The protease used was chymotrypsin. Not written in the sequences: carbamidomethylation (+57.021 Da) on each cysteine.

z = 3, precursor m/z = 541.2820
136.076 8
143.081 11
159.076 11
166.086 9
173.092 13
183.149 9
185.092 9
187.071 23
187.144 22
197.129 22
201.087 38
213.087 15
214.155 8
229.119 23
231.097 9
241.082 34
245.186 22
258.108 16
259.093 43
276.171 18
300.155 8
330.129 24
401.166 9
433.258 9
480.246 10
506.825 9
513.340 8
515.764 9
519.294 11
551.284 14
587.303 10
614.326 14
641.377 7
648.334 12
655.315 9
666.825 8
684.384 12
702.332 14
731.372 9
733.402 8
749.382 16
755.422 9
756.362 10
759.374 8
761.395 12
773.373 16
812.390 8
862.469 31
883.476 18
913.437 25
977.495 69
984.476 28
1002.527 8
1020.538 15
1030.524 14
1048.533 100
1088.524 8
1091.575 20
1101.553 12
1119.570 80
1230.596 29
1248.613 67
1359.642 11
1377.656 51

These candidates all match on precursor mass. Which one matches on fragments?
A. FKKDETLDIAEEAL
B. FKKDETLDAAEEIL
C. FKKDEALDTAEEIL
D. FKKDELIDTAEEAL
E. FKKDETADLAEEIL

B, sequence FKKDETLDAAEEIL. Matched b and y ions: 6 for A, 11 for B, 8 for C, 3 for D and 9 for E.

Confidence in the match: confident
Peak assignments: int(AA) at 143.081, int(DA-CO) at 159.076, int(AE-CO) at 173.092, int(DA) at 187.071, int(AE) at 201.087, int(ET-H2O) at 213.087, int(LD) at 229.119, int(ET) at 231.097, int(EE-H2O) at 241.082, y2 at 245.186, int(DAA) at 258.108, int(EE) at 259.093, b2 at 276.171, int(LDA) at 300.155, int(AEE) at 330.129, int(AAEE) at 401.166, b8-H2O 2+ at 480.246, b9-H2O 2+ at 515.764, b4 at 519.294, b10-H2O 2+ at 551.284, b5 at 648.334, b6-H2O at 731.372, b6 at 749.382, b7 at 862.469, b8 at 977.495, a9 at 1020.538, b9-H2O at 1030.524, b9 at 1048.533, a10 at 1091.575, b10-H2O at 1101.553, b10 at 1119.570, b11-H2O at 1230.596, b11 at 1248.613, b12-H2O at 1359.642, b12 at 1377.656